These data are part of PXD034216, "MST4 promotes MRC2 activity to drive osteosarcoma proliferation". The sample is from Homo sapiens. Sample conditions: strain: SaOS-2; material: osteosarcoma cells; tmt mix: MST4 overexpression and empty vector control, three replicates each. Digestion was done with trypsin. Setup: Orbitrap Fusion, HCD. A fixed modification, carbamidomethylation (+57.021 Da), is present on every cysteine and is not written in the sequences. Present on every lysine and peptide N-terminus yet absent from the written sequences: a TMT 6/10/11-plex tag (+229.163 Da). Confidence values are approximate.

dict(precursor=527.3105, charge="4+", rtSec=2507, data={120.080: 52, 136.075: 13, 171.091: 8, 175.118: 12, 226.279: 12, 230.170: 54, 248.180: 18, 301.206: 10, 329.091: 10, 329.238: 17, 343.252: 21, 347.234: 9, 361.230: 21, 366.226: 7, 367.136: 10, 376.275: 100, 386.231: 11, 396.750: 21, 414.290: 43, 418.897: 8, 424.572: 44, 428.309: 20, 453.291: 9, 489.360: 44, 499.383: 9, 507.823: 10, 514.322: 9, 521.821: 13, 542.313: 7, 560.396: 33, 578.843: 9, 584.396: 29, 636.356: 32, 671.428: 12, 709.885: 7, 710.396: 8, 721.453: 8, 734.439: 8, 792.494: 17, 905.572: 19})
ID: VVVGHALHNDFQALK
Reliability: firm, 99%
Alternatives: n/a
Chemical formula: C91[13C]8H158N24[15N]2O24
Mass error: -1.1 ppm
Share of listed intensity explained: 73%
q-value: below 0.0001
Protein match: Apoptosis-enhancing nuclease (AEN, Q8WTP8)
Measured neutral mass: 2105.213 Da
Assignments:
| m/z | ion |
|---|---|
| 120.080 | imm(F) |
| 230.170 | tag ion |
| 329.238 | b1 |
| 361.230 | b5++ |
| 367.136 | internal HND |
| 376.275 | y1 |
| 386.231 | b9+++ |
| 396.750 | b6++ |
| 424.572 | b10+++ |
| 428.309 | b2 |
| 453.291 | b7++ |
| 489.360 | y2 |
| 499.383 | a3 |
| 521.821 | b8++ |
| 560.396 | y3 |
| 578.843 | b9++ |
| 584.396 | b4 |
| 636.356 | b10++ |
| 671.428 | y4-NH3 |
| 709.885 | b11++ |
| 721.453 | b5 |
| 792.494 | b6 |
| 905.572 | b7 |